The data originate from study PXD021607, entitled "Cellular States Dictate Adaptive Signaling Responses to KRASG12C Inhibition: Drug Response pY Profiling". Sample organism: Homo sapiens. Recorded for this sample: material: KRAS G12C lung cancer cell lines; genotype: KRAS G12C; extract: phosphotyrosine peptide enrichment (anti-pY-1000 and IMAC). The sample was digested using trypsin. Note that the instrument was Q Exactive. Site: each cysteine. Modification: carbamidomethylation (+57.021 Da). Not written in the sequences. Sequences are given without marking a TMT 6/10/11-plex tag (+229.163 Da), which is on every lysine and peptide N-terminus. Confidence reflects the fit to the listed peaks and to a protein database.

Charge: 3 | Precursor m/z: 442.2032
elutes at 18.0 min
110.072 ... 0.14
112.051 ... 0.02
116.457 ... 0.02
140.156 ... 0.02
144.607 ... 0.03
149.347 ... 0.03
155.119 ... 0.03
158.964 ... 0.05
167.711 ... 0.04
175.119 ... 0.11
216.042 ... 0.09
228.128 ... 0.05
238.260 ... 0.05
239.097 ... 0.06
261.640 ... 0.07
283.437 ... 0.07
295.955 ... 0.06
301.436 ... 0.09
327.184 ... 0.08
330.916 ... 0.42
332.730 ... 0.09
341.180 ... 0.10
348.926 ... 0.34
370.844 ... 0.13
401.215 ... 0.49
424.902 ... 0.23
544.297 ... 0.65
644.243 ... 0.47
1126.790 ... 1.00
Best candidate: EGQHY(ph)PER - highly likely, 90%
Precursor error: +5.0 ppm | Share of listed intensity explained: 41% | From protein: Scaffold attachment factor B1 (SAFB, Q15424) | Protein positions: 776-783 | Taxon: Homo sapiens | Neutral mass: 1323.588 Da
Fragment ions: {"H immonium": 110.07, "y1": 175.12, "Y(ph) immonium": 216.04, "b4^2": 341.18, "y3": 401.22, "b3": 544.30, "y4": 644.24}